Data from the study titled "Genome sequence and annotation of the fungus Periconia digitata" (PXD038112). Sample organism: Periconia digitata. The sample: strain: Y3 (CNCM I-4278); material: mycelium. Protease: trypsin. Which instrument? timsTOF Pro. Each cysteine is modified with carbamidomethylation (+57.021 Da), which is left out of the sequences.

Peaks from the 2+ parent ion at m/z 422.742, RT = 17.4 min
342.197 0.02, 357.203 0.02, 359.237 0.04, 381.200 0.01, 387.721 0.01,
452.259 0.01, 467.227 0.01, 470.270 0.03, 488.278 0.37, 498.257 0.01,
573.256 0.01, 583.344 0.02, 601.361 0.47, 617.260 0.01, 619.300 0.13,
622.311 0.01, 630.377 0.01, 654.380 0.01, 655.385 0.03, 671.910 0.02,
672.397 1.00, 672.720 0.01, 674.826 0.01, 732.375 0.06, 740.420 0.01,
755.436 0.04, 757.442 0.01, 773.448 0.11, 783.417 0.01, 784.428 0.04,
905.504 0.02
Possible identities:
#1 ATALEALR, probability 99%
Modifications: none
Elemental formula: C36H65N11O12
Explained intensity: 80%
From protein: Ribosomal protein L10e/L16 domain-containing protein (PDIGIT_LOCUS8061, A0A9W4XRL9)
Residues: 45-52
Protein's organism: Periconia digitata
Residues whose order the peaks leave open: A6-R8
Annotation: y3 (359.237), y4-H2O (470.270), y4 (488.278), y5 (601.361), y6 (672.397), y7-H2O (755.436), y7 (773.448)